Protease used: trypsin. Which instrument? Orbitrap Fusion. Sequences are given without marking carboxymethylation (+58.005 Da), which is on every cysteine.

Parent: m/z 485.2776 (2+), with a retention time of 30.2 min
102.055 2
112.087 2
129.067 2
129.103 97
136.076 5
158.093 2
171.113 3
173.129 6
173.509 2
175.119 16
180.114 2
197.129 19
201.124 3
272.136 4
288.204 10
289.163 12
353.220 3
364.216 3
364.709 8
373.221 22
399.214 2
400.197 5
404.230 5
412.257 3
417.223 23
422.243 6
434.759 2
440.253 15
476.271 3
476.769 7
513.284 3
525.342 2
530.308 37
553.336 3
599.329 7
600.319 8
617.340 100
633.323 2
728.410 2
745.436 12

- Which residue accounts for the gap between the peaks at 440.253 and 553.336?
  The match is leucine or isoleucine (L/I): gap 113.083, residue mass 113.084.

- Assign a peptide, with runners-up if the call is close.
  1) [-17.0265]-QIKSLQNR: 99%

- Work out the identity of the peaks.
  112.087,imm R-NH3
158.093,y1-NH3
173.129,int(SL-CO)
175.119,y1
197.129,a2
201.124,int(SL)
272.136,y2-NH3
289.163,y2
353.220,b3
364.216,y6-H2O²⁺
364.709,y6-NH3²⁺
373.221,y6²⁺
399.214,y3-H2O
400.197,y3-NH3
412.257,a4
417.223,y3
422.243,b4-H2O
440.253,b4
476.271,prec-H2O²⁺
476.769,prec-NH3²⁺
513.284,y4-NH3
525.342,a5
530.308,y4
553.336,b5
599.329,y5-H2O
600.319,y5-NH3
617.340,y5
728.410,y6-NH3
745.436,y6

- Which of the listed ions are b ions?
  b3, b4 and b5.

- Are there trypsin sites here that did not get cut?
  Total missed: 1 (after K3).

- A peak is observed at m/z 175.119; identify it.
  m/z 175.119 is assigned as y1, that is, the last residue (R), charge 1+.